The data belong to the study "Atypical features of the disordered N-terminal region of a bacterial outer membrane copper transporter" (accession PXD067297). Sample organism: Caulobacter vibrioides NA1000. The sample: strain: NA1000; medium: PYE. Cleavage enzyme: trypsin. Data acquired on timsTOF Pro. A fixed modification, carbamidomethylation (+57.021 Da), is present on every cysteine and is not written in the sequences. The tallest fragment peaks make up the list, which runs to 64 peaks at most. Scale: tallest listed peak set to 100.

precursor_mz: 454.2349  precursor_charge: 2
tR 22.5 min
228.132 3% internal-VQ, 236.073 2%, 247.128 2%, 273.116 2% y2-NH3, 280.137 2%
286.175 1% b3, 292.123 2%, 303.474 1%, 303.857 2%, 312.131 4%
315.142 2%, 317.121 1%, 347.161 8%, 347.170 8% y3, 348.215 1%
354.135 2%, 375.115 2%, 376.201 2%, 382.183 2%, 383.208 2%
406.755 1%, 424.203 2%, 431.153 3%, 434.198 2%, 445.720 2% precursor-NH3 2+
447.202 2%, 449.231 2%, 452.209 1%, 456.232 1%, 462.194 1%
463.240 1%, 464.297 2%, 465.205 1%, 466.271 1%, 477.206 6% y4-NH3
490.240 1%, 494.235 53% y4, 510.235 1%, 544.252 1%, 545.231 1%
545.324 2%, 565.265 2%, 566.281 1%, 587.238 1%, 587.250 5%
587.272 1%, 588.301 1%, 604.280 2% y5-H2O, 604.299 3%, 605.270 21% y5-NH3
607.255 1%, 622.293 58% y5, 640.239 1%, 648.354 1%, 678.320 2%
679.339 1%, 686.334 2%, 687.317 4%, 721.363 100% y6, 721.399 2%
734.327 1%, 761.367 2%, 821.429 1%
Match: SVVQFGDR
Est. probability: 0.99
Other contenders: none found
Modifications: none | Calculated mass: 906.4559 Da | Precursor mass error: -0.8 ppm | Matched intensity: 73% | Cleavages seen: 4 of 7 | Stretches of unproven order: S1-V2, G6-R8